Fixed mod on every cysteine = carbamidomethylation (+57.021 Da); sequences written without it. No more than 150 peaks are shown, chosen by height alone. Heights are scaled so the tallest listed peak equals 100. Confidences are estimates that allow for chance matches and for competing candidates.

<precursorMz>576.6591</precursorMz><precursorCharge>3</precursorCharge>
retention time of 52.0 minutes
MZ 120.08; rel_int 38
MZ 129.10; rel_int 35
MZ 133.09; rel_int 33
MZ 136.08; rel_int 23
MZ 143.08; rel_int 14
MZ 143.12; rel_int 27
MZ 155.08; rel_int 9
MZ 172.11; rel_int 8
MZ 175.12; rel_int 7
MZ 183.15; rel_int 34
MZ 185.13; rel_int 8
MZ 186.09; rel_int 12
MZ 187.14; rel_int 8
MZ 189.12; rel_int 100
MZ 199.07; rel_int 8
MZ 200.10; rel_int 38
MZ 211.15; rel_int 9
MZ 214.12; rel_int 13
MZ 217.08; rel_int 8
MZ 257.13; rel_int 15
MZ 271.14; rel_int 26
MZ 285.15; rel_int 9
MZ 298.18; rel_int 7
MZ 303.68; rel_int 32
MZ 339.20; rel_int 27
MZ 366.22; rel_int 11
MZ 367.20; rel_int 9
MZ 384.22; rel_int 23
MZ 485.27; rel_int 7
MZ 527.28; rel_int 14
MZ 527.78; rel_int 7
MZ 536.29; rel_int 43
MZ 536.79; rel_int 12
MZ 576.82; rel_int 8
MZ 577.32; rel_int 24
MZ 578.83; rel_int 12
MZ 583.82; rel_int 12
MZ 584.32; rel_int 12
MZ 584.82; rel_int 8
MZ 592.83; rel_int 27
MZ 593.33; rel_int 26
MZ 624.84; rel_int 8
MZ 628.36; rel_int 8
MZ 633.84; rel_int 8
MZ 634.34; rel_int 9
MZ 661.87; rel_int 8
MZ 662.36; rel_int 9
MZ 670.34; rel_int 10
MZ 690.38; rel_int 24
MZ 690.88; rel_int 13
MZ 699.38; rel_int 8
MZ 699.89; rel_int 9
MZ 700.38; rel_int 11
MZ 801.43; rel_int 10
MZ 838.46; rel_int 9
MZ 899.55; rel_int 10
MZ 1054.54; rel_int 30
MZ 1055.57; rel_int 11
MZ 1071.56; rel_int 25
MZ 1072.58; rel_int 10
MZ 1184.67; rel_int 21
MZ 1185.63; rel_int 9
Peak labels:
y2 +AV 189.12
b2 +QA 200.10
b3 +A 271.14
b4 +I 384.22
b5 +T 485.27
b10 1071.56
b10²⁺ 536.29
b11 +I 1184.67
b11²⁺ 592.83
b14²⁺ +VGG 699.38
b4-H2O 366.22
b4-NH3 367.20
b8-NH3 838.46
b10-NH3 1054.54
b10-H2O²⁺ 527.28
b11-H2O²⁺ 583.82
b11-NH3²⁺ 584.32
b12-NH3²⁺ 633.84
b13-H2O²⁺ 661.87
b13-NH3²⁺ 662.36
b14-H2O²⁺ 690.38
a2 172.11
AA internal 143.08
AI internal 185.13
GGA internal 186.09
SE-H2O internal 199.07
VGG internal 214.12
SE internal 217.08
GGAA internal 257.13
VGGA internal 285.15
b10-H2O²⁺ isotope 527.78
b10²⁺ isotope 536.79
b11²⁺ isotope 593.33
b12-NH3²⁺ isotope 634.34
b14-H2O²⁺ isotope 690.88
Shortlist: {"QAAITKELSEIVGGAAAV": "high"}
PTMs: none
Monoisotopic mass: 1726.9465 Da
Precursor mass error: +5.2 ppm
Bonds covered: 8 of 17
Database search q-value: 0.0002
Observed mass: 1726.955 Da

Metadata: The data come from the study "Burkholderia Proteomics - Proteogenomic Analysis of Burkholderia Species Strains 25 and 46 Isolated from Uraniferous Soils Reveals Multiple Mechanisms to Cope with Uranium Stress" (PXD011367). Species: Burkholderia sp. H5.7(2011). Experimental condition: strain: SRS-46; genome: SAMN08567954; material: cells; treatment: uranyl nitrate; dose: 1000 µM uranium; time: 1 day; medium: 4 M medium with 0.04% yeast extract. The proteins underwent trypsin digestion. Instrument of acquisition: Q Exactive.